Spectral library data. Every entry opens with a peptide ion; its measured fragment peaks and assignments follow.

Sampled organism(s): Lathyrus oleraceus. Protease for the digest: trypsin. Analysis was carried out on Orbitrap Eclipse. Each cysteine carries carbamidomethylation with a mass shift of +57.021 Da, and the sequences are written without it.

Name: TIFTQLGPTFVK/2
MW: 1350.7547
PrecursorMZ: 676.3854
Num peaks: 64
101.07 45 imm Q
120.08 336 imm F
127.09 32 int GP-CO
129.10 120 y1-H2O
130.09 53 y1-NH3
136.08 117
143.12 45 int LG-CO
146.06 38
147.11 91 y1
155.08 27 int GP
169.13 29
171.11 32 int LG
173.13 36
174.05 30
175.12 53
176.11 38
183.15 60
187.14 999 a2
199.11 67 int PT
201.12 29
215.14 276 b2
219.15 34
221.13 91 int FT-CO
227.10 82
230.11 79 int TQ
231.11 35 int FT-H2O
232.14 35
244.17 29
246.18 64 y2
249.12 57 int FT
359.17 56 int FTQ-H2O
362.21 55 b3
377.18 52 int FTQ
393.25 41 y3
436.76 43
445.25 38 b4-H2O
491.25 61
560.82 73
562.27 38
579.29 66
591.35 106 y5
604.33 31
607.32 28
615.82 29
648.37 328 y6
649.38 356
667.86 29
745.40 31
753.35 41
761.46 186 y7
762.46 268
779.43 40
872.50 77 y8-NH3
873.49 109
889.52 65 y8
890.52 126
908.46 28
933.46 55
990.56 109 y9
991.56 305
1015.51 28
1120.62 66
1137.63 80 y10
1138.63 571
Probability correct: 99%

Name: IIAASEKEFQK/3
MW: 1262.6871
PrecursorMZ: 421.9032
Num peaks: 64
115.09 177 int AA-CO
120.08 62 imm F
129.10 268 y1-H2O
130.09 107 y1-NH3
143.08 74 int AA
147.11 140 y1
157.13 121 int IA-CO
185.13 112 int IA
189.09 32 int SE-CO
193.00 29
199.07 25 int SE-H2O
199.18 484 a2
210.03 576
211.01 999
212.10 28 int AAS-H2O
217.08 32 int SE
227.18 68 b2
230.11 39 int AAS
240.13 78
257.16 39 y2-H2O
258.15 78 y2-NH3
275.17 39 y2
276.13 36 int FQ
329.68 27
340.19 28 y5++
341.15 26
359.16 24 int AASE
387.20 28
395.71 27 y6-H2O++
405.21 25 y3-NH3
439.72 25 y7-NH3++
448.23 254 y7++
456.21 34
474.22 54 int SEKE
474.74 38 y8-H2O++
475.24 25 y8-NH3++
483.75 226 y8++
510.26 64 y9-H2O++
516.25 39
519.27 364 y9++
527.25 28
533.27 55 y4-H2O
534.26 31 y4-NH3
545.26 45
551.28 135 y4
575.81 65 y10++
598.29 38
616.29 68
621.29 57
662.34 27
679.38 206 y5
692.33 50
732.32 24
749.35 44
763.36 70
790.41 28 y6-H2O
808.42 94 y6
820.38 33
877.44 31 y7-H2O
878.43 45 y7-NH3
891.42 41
895.45 322 y7
966.49 180 y8
1037.53 80 y9
Probability correct: 99%

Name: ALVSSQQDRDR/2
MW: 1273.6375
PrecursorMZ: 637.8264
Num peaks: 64
104.88 40
112.09 43 imm R-NH3
157.13 732 a2
175.12 915 y1
185.13 514 b2
185.17 50
187.11 75 int VS
223.63 47
239.18 75
255.11 47
272.14 139 y2-H2O
284.20 203 b3
290.15 124 y2
371.23 83 b4
409.20 65 y6++
428.24 371 y3-H2O
429.22 83 y3-NH3
440.25 43 b5-H2O
446.25 396 y3
452.72 144 y7++
459.18 40 int SQQD
487.72 58 y8-NH3++
496.23 286 y8++
524.76 38
537.25 160 y9-NH3++
544.25 97 y4-NH3
545.77 403 y9++
546.22 92
586.32 45 b6
602.31 146 y10++
615.32 44
616.82 108
619.82 55
620.31 105
622.82 124
628.82 999 precursor-H2O++
629.31 462 precursor-NH3++
635.54 37
645.28 48
672.31 162 y5-NH3
689.33 43 y5
800.36 137 y6-NH3
817.35 92
829.41 164 b8
844.39 43
887.40 312 y7-NH3
904.42 45 y7
916.41 64
931.42 113
949.43 61
955.43 37
956.42 59
957.41 58
973.44 112 y8-H2O
974.43 943 y8-NH3
985.50 59 b9
991.45 127 y8
1003.52 95
1028.54 71
1030.49 61
1073.49 308 y9-NH3
1090.52 48 y9
1100.53 806 b10
1118.54 244
Probability correct: 99%